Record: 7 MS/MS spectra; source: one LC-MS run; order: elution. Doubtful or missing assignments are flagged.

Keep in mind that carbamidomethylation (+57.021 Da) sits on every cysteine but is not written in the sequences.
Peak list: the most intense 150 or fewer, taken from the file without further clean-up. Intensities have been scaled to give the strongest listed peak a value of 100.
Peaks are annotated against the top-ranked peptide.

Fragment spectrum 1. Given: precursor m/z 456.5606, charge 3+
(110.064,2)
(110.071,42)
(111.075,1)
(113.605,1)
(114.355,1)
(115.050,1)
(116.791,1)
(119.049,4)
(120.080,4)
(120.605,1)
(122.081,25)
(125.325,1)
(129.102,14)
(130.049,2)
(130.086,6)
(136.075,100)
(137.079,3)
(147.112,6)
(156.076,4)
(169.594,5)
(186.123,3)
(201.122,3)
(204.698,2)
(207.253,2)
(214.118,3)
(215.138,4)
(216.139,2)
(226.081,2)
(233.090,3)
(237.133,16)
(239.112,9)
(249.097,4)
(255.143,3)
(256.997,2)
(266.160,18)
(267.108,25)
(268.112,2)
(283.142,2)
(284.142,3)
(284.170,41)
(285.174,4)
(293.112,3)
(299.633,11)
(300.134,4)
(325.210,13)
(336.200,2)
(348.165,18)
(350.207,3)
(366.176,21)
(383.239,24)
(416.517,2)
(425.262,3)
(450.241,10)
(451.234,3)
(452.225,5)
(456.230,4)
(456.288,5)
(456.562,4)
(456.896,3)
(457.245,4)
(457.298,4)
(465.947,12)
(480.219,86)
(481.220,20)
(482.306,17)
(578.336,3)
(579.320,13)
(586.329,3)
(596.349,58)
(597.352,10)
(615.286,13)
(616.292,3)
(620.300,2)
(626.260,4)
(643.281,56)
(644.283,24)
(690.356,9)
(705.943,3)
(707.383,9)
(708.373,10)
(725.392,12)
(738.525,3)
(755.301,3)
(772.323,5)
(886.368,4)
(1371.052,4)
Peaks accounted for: 110.071 imm. H; 111.075 imm. H isotope; 129.102 y1-H2O; 130.086 y1-NH3; 136.075 imm. Y; 137.079 imm. Y isotope; 147.112 y1; 186.123 internal VN-CO; 214.118 internal VN; 237.133 internal VH; 239.112 a2; 249.097 b2-H2O; 266.160 y2-H2O; 267.108 b2; 268.112 b2 isotope; 284.170 y2; 285.174 y2 isotope; 293.112 internal YQ(+0.98); 336.200 internal VVH; 348.165 b3-H2O; 366.176 b3; 383.239 y3; 450.241 internal NVVH; 452.225 a4; 456.562 prec+++; 456.896 prec+++ isotope; 480.219 b4; 481.220 b4 isotope; 482.306 y4; 579.320 y5-NH3; 596.349 y5; 597.352 y5 isotope; 615.286 a5; 616.292 a5 isotope; 626.260 b5-NH3; 643.281 b5; 644.283 b5 isotope; 725.392 y6; 755.301 b6-NH3; 772.323 b6; 886.368 b7
Sequence: HEVNYQ(+0.98)NVVHK 0.99

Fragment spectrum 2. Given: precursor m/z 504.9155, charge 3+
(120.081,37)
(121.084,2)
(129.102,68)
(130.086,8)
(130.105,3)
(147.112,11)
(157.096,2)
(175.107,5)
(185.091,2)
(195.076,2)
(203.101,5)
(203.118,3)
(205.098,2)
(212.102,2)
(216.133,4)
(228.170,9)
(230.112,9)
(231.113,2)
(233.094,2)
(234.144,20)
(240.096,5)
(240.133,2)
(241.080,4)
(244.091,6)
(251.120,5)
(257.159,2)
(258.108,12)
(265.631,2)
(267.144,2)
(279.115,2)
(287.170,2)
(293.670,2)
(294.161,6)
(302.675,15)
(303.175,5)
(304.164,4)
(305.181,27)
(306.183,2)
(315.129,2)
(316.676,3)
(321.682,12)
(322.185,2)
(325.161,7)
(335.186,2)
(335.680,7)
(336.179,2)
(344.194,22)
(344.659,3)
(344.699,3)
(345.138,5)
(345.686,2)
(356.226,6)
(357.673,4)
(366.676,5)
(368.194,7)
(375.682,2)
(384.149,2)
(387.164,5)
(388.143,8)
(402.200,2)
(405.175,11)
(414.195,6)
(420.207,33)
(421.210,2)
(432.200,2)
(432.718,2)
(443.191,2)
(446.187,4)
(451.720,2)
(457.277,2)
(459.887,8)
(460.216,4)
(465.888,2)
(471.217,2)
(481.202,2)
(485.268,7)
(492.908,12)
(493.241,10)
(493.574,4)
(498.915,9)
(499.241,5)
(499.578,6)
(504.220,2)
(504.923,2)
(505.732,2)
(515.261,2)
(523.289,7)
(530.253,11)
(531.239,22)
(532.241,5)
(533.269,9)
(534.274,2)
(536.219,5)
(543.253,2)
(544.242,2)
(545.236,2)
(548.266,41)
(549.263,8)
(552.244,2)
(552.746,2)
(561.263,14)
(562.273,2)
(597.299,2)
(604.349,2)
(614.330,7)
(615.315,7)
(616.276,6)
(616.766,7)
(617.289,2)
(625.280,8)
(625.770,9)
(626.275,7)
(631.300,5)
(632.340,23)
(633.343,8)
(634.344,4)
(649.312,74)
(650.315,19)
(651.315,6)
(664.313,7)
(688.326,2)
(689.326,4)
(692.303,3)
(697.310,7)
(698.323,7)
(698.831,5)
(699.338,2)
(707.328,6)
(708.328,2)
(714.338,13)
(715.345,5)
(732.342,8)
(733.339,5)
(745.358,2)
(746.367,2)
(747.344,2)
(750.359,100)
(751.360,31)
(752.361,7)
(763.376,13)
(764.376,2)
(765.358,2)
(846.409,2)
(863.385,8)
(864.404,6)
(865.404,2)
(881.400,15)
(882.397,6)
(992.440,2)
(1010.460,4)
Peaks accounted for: 120.081 imm. F; 121.084 imm. F isotope; 129.102 y1-H2O; 130.086 y1-NH3; 130.105 y1-H2O isotope; 147.112 y1; 175.107 internal TT-CO; 185.091 internal TT-H2O; 203.101 internal TT; 205.098 internal MT-CO; 212.102 internal TQ-H2O; 216.133 y2-H2O; 228.170 b2; 230.112 internal TQ; 233.094 internal MT; 234.144 y2; 244.091 internal QD; 251.120 internal FM-CO; 257.159 internal KQ; 258.108 internal QQ(+0.98); 265.631 y5-H2O++; 279.115 internal FM; 287.170 y3-H2O; 305.181 y3; 306.183 y3 isotope; 315.129 internal QDA; 316.676 b5++; 325.161 y6++; 345.138 internal TQD; 356.226 b3; 366.676 y7-H2O++; 375.682 y7++; 402.200 y4-H2O; 405.175 internal QQ(+0.98)F; 420.207 y4; 421.210 y4 isotope; 432.200 y8-H2O++; 432.718 b7++; 446.187 internal TTQD; 457.277 a4; 485.268 b4; 498.915 prec-H2O+++; 499.241 prec-NH3+++; 499.578 prec-NH3+++ isotope; 530.253 y5-H2O; 531.239 y5-NH3; 532.241 y5-NH3 isotope; 533.269 internal KQQ(+0.98)F; 534.274 internal KQQ(+0.98)F isotope; 536.219 internal QQ(+0.98)FM; 548.266 y5; 614.330 b5-H2O; 615.315 b5-NH3; 631.300 y6-H2O; 632.340 b5; 633.343 b5 isotope; 634.344 b5 2nd isotope; 649.312 y6; 650.315 y6 isotope; 651.315 y6 2nd isotope; 698.323 y12-H2O++; 707.328 y12++; 732.342 y7-H2O; 733.339 y7-H2O isotope; 750.359 y7; 751.360 y7 isotope; 752.361 y7 2nd isotope; 763.376 b6; 764.376 b6 isotope; 846.409 b7-H2O; 863.385 y8-H2O; 881.400 y8; 882.397 y8 isotope; 1010.460 y9-H2O
Sequence: VKQQ(+0.98)FMTTQDASK 0.80; else VKQ(+0.98)QFMTTQDASK 0.15

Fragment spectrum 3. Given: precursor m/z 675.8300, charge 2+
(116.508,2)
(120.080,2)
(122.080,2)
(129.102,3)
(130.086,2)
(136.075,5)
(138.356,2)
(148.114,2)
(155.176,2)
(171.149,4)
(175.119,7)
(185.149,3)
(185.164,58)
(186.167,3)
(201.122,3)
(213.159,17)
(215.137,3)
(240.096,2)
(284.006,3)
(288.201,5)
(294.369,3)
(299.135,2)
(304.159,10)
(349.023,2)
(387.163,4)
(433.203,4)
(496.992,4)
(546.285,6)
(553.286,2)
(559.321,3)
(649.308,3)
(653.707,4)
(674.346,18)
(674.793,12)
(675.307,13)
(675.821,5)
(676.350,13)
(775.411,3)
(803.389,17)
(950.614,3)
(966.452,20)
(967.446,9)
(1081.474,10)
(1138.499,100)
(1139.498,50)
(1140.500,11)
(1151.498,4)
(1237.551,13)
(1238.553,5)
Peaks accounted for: 136.075 imm. Y; 175.119 y1; 185.164 a2; 186.167 a2 isotope; 213.159 b2; 304.159 y2; 433.203 y3; 546.285 y4; 803.389 y6; 966.452 y7; 1081.474 y8; 1138.499 y9; 1139.498 y9 isotope; 1140.500 y9 2nd isotope; 1237.551 y10; 1238.553 y10 isotope
Sequence: IVGDYQ(+0.98)QLEER 0.55; else IVGDYQQ(+0.98)LEER 0.40

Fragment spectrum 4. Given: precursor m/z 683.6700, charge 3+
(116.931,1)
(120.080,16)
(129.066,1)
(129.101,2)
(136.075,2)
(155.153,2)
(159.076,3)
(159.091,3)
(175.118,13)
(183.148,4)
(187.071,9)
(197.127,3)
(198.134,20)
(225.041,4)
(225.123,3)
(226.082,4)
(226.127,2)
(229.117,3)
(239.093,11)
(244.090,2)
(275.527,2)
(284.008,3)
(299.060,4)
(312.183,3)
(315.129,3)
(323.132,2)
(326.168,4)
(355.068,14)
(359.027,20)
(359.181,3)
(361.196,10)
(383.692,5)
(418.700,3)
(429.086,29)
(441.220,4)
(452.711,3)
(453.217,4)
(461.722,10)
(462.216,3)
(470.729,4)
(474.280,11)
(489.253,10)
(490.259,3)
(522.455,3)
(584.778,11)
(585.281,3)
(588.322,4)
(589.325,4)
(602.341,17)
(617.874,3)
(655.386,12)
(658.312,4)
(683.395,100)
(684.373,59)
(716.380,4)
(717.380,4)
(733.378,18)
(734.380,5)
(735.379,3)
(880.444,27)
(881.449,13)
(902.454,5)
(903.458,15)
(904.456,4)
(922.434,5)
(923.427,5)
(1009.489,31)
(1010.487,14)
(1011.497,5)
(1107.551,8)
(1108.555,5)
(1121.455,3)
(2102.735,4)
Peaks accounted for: 120.080 imm. F; 159.091 imm. W; 175.118 y1; 326.168 internal PLD; 361.196 y2; 418.700 b7-H2O++; 462.216 b8-H2O++; 474.280 y3; 602.341 y4; 733.378 y5; 734.380 y5 isotope; 735.379 y5 2nd isotope; 880.444 y6; 881.449 y6 isotope; 1009.489 y7; 1010.487 y7 isotope; 1011.497 y7 2nd isotope
Sequence: (+42.01)-RENPLDSSVEFMQIWR 0.90

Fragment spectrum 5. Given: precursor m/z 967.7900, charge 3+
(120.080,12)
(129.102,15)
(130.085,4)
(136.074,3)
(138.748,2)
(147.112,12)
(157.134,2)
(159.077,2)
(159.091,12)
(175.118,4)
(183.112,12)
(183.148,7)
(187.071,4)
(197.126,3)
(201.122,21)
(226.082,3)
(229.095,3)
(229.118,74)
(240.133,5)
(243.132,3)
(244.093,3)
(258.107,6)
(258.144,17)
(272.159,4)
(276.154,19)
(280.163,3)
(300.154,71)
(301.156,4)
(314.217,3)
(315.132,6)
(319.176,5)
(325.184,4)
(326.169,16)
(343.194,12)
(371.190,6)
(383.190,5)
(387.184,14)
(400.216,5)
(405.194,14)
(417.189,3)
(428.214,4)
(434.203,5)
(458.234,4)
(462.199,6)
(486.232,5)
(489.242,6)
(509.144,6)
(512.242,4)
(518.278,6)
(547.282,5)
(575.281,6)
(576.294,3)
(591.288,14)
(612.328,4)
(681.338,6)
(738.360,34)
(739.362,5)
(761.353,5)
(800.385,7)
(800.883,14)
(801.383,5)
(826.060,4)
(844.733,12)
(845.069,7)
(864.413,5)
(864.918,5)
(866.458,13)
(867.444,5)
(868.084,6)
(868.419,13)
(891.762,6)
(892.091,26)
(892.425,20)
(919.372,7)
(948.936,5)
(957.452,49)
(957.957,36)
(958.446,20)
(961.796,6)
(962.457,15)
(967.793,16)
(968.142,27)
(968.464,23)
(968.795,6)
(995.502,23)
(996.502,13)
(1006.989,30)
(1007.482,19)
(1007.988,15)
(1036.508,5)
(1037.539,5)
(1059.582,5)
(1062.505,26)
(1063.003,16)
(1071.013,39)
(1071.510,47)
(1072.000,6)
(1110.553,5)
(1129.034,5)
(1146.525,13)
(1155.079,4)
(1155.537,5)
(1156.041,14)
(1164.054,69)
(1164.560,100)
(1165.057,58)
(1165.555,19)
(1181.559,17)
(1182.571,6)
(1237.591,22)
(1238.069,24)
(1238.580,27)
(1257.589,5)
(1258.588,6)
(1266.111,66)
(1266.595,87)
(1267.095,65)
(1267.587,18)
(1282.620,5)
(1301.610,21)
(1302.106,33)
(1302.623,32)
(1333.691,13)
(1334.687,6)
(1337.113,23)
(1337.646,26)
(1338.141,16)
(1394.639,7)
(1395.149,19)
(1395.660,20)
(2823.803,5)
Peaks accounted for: 120.080 imm. F; 129.102 y1-H2O; 130.085 y1-NH3; 136.074 imm. Y; 147.112 y1; 159.077 internal DA-CO; 159.091 imm. W; 187.071 internal DA; 201.122 a2; 229.118 b2; 243.132 internal IE; 258.107 internal DAA; 258.144 y2-H2O; 272.159 a3; 276.154 y2; 300.154 b3; 301.156 b3 isotope; 315.132 internal DAAG; 343.194 a4; 371.190 b4; 387.184 y3-H2O; 400.216 a5; 405.194 y3; 428.214 b5; 489.242 y8-H2O++; 518.278 y4; 547.282 a6; 575.281 b6; 591.288 y10++; 681.338 y5; 738.360 y6; 739.362 y6 isotope; 761.353 b7; 800.385 y13++; 864.413 y14++; 864.918 y14++ isotope; 866.458 y7; 868.084 y21+++; 868.419 y21+++ isotope; 891.762 y22+++; 948.936 y15-NH3++; 957.452 y15++; 957.957 y15++ isotope; 961.796 prec-H2O+++; 967.793 prec+++; 995.502 y8; 996.502 y8 isotope; 1006.989 y16++; 1007.482 y16++ isotope; 1007.988 y16++ 2nd isotope; 1062.505 y17-NH3++; 1063.003 y17-NH3++ isotope; 1071.013 y17++; 1071.510 y17++ isotope; 1155.537 y18-NH3++; 1164.054 y18++; 1164.560 y18++ isotope; 1165.057 y18++ 2nd isotope; 1165.555 y18++ 3rd isotope; 1181.559 y10; 1182.571 y10 isotope; 1237.591 y19++; 1257.589 y20-NH3++; 1266.111 y20++; 1301.610 y21++; 1302.106 y21++ isotope; 1302.623 b11; 1394.639 y23++; 1395.149 y23++ isotope; 1395.660 y23++ 2nd isotope
Sequence: LDAAGFWQVWQRFDADEKGYIEEK 0.90

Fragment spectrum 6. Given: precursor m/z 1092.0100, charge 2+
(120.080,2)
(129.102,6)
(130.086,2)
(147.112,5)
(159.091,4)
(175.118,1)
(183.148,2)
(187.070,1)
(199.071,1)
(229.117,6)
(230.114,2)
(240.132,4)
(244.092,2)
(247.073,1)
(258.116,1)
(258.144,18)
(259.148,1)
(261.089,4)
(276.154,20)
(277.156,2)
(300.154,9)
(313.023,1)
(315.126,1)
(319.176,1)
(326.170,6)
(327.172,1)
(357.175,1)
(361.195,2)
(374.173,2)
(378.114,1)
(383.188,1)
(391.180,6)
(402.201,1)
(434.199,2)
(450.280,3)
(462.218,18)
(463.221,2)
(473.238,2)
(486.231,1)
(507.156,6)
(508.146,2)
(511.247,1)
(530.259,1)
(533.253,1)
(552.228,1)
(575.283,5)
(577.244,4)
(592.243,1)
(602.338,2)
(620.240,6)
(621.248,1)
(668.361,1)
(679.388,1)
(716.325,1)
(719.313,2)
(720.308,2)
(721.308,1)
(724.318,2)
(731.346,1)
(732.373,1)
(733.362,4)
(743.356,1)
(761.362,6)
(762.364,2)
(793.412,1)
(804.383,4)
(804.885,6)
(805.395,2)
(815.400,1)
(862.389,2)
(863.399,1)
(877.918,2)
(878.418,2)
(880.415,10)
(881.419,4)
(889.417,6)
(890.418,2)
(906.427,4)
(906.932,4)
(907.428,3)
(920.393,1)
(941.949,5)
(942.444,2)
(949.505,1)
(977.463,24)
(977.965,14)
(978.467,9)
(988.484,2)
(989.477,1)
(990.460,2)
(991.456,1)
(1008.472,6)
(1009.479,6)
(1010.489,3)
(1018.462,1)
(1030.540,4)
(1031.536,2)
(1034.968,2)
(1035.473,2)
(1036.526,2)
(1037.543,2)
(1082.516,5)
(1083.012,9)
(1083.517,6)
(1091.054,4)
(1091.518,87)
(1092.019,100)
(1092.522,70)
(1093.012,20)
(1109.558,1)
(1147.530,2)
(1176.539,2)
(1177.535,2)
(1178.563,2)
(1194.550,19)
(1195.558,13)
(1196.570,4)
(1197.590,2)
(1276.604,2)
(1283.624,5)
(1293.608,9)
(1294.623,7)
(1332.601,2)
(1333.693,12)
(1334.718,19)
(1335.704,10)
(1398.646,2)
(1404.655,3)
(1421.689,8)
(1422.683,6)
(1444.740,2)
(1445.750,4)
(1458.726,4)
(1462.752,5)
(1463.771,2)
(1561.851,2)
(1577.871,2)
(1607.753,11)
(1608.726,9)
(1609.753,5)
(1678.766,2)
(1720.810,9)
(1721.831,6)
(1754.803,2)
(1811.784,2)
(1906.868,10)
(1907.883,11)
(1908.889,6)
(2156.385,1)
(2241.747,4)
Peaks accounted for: 120.080 imm. F; 129.102 y1-H2O; 130.086 y1-NH3; 147.112 y1; 159.091 imm. W; 187.070 internal DA; 229.117 b2; 258.144 y2-H2O; 259.148 y2-H2O isotope; 276.154 y2; 277.156 y2 isotope; 300.154 b3; 315.126 internal DAAG; 391.180 y3; 462.218 y4; 463.221 y4 isotope; 575.283 b6; 577.244 y5; 724.318 y6; 733.362 a7; 743.356 b7-H2O; 761.362 b7; 762.364 b7 isotope; 804.383 y12++; 804.885 y12++ isotope; 877.918 y13++; 878.418 y13++ isotope; 880.415 y7; 881.419 y7 isotope; 889.417 b8; 890.418 b8 isotope; 906.427 y14++; 906.932 y14++ isotope; 907.428 y14++ 2nd isotope; 941.949 y15++; 942.444 y15++ isotope; 977.463 y16++; 977.965 y16++ isotope; 978.467 y16++ 2nd isotope; 988.484 b9; 990.460 y8-H2O; 991.456 y8-H2O isotope; 1008.472 y8; 1009.479 y8 isotope; 1010.489 y8 2nd isotope; 1018.462 b17++; 1034.968 y17++; 1035.473 y17++ isotope; 1082.516 prec-H2O++; 1083.012 prec-NH3++; 1083.517 prec-NH3++ isotope; 1091.518 prec++; 1092.019 prec++ isotope; 1092.522 prec++ 2nd isotope; 1176.539 y9-H2O; 1177.535 y9-NH3; 1194.550 y9; 1195.558 y9 isotope; 1196.570 y9 2nd isotope; 1276.604 y10-NH3; 1293.608 y10; 1404.655 y11-NH3; 1421.689 y11; 1422.683 y11 isotope; 1458.726 b12; 1607.753 y12; 1720.810 b14; 1754.803 y13; 1906.868 b16; 1907.883 b16 isotope; 1908.889 b16 2nd isotope
Sequence: LDAAGFWQVWQRFDADEK with an M+1 precursor 0.90
Probably co-isolated: DMMELVQPSISGVDLDKFR (2+), giving 175.118 y1; 247.073 b2; 378.114 b3; 450.280 y3; 507.156 b4; 620.240 b5; 719.313 b6; 793.412 y6; 949.505 y8

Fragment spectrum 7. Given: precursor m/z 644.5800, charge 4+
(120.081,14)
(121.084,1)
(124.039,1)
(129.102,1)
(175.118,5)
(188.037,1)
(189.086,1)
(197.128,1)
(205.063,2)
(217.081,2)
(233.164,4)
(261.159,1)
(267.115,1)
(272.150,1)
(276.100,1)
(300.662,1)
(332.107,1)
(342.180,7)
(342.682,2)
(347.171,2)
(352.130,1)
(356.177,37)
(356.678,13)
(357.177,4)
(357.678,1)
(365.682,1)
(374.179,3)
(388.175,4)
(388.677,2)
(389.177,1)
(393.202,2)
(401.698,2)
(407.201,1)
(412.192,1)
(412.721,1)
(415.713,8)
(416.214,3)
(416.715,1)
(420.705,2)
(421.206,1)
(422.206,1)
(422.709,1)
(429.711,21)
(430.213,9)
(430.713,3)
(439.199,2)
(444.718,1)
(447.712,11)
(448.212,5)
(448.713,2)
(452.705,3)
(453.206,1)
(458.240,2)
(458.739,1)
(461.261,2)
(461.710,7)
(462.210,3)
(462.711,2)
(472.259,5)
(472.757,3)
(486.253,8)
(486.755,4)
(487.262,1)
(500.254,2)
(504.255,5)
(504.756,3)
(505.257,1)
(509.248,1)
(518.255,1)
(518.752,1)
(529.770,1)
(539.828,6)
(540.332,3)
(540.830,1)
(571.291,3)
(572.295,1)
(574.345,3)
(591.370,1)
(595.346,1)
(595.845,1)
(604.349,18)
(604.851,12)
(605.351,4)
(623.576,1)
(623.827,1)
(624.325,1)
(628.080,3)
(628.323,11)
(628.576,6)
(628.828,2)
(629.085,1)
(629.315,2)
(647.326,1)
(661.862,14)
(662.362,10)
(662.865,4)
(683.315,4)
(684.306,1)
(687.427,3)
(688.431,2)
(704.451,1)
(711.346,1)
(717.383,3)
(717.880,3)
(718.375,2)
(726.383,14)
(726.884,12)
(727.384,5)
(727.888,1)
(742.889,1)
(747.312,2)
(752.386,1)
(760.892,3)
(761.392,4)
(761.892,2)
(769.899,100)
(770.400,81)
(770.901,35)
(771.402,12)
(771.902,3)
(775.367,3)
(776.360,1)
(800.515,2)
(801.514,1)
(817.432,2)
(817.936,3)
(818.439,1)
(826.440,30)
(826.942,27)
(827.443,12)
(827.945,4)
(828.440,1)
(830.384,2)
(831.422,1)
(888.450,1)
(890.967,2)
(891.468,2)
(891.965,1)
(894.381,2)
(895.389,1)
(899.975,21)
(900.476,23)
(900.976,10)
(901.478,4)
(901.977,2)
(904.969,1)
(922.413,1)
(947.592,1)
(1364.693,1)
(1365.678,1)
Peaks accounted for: 120.081 imm. F; 121.084 imm. F isotope; 175.118 y1; 189.086 internal SE-CO; 217.081 internal SE; 233.164 internal FL-CO; 261.159 internal FL; 332.107 internal SED; 461.261 y3-NH3; 500.254 b4-H2O; 539.828 y8++; 540.332 y8++ isotope; 540.830 y8++ 2nd isotope; 571.291 b5-H2O; 572.295 b5-H2O isotope; 574.345 y4-NH3; 591.370 y4; 595.346 y9-H2O++; 595.845 y9-H2O++ isotope; 604.349 y9++; 604.851 y9++ isotope; 605.351 y9++ 2nd isotope; 628.576 prec-CH4SO++++; 628.828 prec-CH4SO++++ isotope; 661.862 y10++; 662.362 y10++ isotope; 662.865 y10++ 2nd isotope; 687.427 y5-NH3; 688.431 y5-NH3 isotope; 704.451 y5; 717.383 y11-H2O++; 717.880 y11-H2O++ isotope; 726.383 y11++; 726.884 y11++ isotope; 727.384 y11++ 2nd isotope; 727.888 y11++ 3rd isotope; 760.892 y12-H2O++; 761.392 y12-NH3++; 761.892 y12-NH3++ isotope; 769.899 y12++; 770.400 y12++ isotope; 770.901 y12++ 2nd isotope; 771.402 y12++ 3rd isotope; 800.515 y6-NH3; 801.514 y6-NH3 isotope; 817.432 y13-H2O++; 817.936 y13-H2O++ isotope; 818.439 y13-H2O++ 2nd isotope; 826.440 y13++; 826.942 y13++ isotope; 827.443 y13++ 2nd isotope; 827.945 y13++ 3rd isotope; 890.967 y14-H2O++; 891.468 y14-H2O++ isotope; 891.965 y14-H2O++ 2nd isotope; 899.975 y14++; 900.476 y14++ isotope; 900.976 y14++ 2nd isotope; 901.478 y14++ 3rd isotope
Sequence: M(+15.99)KELAGMFLSEDENFLLLFRR 0.95

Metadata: Sample source (organism): Homo sapiens. Digestion: trypsin. Acquired with HCD fragmentation.